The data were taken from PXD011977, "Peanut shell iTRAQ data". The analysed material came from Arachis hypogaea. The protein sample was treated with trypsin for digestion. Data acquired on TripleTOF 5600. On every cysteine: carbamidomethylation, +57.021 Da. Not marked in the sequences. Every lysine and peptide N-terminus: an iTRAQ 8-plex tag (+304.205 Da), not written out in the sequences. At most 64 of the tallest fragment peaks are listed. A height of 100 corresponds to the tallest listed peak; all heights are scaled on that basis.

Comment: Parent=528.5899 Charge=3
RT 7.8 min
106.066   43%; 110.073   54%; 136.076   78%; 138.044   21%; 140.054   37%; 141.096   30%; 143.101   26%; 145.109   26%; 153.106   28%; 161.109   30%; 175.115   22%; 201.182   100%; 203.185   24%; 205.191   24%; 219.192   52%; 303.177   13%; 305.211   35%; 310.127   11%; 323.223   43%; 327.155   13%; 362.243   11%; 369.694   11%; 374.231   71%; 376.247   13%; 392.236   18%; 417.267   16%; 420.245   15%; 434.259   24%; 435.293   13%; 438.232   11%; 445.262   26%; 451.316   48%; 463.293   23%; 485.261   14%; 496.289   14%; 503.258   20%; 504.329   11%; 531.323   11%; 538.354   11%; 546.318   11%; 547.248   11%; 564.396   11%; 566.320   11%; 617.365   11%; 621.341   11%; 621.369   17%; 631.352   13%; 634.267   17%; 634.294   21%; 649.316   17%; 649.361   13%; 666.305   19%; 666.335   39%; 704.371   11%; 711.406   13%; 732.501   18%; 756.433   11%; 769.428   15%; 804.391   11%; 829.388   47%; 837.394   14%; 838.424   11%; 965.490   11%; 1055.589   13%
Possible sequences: {"EGASMGISGGEER": "90%"}
Elemental formula: C56[13C]7H106N19[15N]O25S
Monoisotopic mass: 1582.7564 Da
Error: -5.4 ppm
Backbone bonds with an ion: 5 of 12
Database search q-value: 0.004
Protein: PWWP domain-containing protein (Ahy_B05g074535, A0A444YZ68)
Residues: 125-137
Order not fixed by the main ion series: G2-M5, G9-R13
Ion assignments:
305.211  cleaved tag
434.259  b1
634.267  y6
837.394  b6
547.248  y5
804.391  y8